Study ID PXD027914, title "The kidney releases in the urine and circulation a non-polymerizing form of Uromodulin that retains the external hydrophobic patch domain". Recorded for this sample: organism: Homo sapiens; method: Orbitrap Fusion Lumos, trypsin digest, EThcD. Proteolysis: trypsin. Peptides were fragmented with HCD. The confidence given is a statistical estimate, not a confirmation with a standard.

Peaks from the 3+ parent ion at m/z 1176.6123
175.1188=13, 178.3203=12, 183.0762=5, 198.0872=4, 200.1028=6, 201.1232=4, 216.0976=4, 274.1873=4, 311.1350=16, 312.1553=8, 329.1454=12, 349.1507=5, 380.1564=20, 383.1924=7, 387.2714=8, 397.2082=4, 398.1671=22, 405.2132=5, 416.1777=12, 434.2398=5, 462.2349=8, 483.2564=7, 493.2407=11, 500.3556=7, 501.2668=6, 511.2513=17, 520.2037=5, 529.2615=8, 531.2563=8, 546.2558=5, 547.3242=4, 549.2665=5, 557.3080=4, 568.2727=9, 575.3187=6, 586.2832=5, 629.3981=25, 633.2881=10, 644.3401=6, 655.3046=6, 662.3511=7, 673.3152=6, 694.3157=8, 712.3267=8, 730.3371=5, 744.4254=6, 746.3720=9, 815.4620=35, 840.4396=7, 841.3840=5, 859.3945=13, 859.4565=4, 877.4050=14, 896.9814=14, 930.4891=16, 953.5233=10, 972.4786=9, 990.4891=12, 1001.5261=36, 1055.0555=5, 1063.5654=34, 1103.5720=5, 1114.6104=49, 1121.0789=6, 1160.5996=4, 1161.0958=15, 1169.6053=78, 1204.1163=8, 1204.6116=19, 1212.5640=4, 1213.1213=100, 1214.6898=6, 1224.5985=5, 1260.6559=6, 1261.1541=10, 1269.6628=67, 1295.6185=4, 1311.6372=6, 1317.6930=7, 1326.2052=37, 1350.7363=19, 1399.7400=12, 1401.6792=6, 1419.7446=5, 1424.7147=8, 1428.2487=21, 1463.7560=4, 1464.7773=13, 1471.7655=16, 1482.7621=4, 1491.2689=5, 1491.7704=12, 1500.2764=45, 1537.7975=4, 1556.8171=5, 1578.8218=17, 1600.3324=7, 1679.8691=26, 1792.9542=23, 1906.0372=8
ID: EAQSLGSGFIISPDGYILTNNHVIADADEILVR, probability 0.75 or EAQSLGSGFIISPDGYILTNNHVIADADEIIVR, probability 0.25
These differ only by I and L, which have the same mass.
Neutral mass: 3526.815 Da
Fragment ions, assuming the first: [(1213.1213, "y22(2+)"), (1169.6053, "y21(2+)"), (1269.6628, "y23(2+)"), (1114.6104, "y10"), (1500.2764, "y28(2+)"), (1326.2052, "y24(2+)"), (1001.5261, "y9"), (815.4620, "y7"), (1063.5654, "y19(2+)"), (1679.8691, "y15"), (629.3981, "y5"), (1792.9542, "y16"), (398.1671, "b4-H2O"), (1428.2487, "y26(2+)"), (1350.7363, "y12"), (1204.6116, "y22-NH3(2+)"), (511.2513, "b5-H2O"), (1578.8218, "y14"), (930.4891, "y8"), (311.1350, "b3-H2O"), (1471.7655, "y27(2+)"), (1161.0958, "y21-NH3(2+)"), (896.9814, "y16(2+)"), (877.4050, "b9"), (859.3945, "b9-H2O"), (175.1188, "y1"), (1464.7773, "y13"), (329.1454, "b3"), (1399.7400, "y25(2+)"), (990.4891, "b10"), (1491.7704, "y28-NH3(2+)"), (416.1777, "b4"), (953.5233, "y17(2+)"), (1261.1541, "y23-NH3(2+)"), (568.2727, "b6-H2O"), (972.4786, "b10-H2O"), (1204.1163, "y22-H2O(2+)"), (529.2615, "b5"), (712.3267, "b8-H2O"), (387.2714, "y3"), (1906.0372, "y17"), (500.3556, "y4"), (840.4396, "y15(2+)"), (1600.3324, "y30(2+)"), (1317.6930, "y24-NH3(2+)"), (501.2668, "y9(2+)"), (200.1028, "int(AQ)"), (1260.6559, "y23-H2O(2+)"), (1121.0789, "y20(2+)"), (673.3152, "b7"), (655.3046, "b7-H2O"), (744.4254, "y6"), (1103.5720, "b11"), (1556.8171, "y29(2+)"), (183.0762, "b2-H2O"), (1491.2689, "y28-H2O(2+)"), (546.2558, "int(PDGYI)"), (730.3371, "b8"), (586.2832, "b6"), (349.1507, "int(GSGF)"), (1055.0555, "y19-NH3(2+)"), (405.2132, "int(SGFI)"), (1419.7446, "y26-NH3(2+)"), (216.0976, "int(QS)"), (1160.5996, "y21-H2O(2+)"), (198.0872, "int(QS-H2O)"), (201.1232, "int(SL)"), (274.1873, "y2")]